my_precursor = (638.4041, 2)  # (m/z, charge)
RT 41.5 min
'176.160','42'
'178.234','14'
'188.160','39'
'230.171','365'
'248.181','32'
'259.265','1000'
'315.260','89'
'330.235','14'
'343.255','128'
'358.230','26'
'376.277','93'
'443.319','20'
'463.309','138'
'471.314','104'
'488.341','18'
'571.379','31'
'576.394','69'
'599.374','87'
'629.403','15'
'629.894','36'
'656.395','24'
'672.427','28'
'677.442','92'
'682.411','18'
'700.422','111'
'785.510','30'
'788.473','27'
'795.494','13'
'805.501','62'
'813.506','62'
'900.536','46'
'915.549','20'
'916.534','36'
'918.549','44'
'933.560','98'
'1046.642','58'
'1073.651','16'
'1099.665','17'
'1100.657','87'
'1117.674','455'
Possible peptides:
1) [TMT6plex]-LQQTISK[TMT6plex] (prob. 99%)
Modified residues: a TMT 6/10/11-plex tag on the N-terminus and a TMT 6/10/11-plex tag on K7 | Matched intensity: 49% | Cleavages seen: 6 of 6 | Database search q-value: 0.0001 | Residues whose order the peaks leave open: none
Assigned peaks:
230.171  intact tag
463.309  y2
343.255  b1
700.422  b4
471.314  b2
933.560  y6
376.277  y1
677.442  y4
315.260  a1
599.374  b3
576.394  y3
805.501  y5
813.506  b5
900.536  b6
916.534  y6-17
629.894  precursor-17^2
571.379  a3
785.510  a5
672.427  a4
788.473  y5-17
443.319  a2
915.549  y6-18
682.411  b4-18
629.403  precursor-18^2
795.494  b5-18

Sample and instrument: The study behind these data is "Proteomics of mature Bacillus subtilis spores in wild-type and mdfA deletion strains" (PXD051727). Material from Bacillus subtilis PY79 was analysed. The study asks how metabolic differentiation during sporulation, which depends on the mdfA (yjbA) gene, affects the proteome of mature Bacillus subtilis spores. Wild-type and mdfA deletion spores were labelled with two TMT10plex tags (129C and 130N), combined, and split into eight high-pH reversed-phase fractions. Proteins were cut into peptides with trypsin. Spectrometer: Orbitrap Fusion.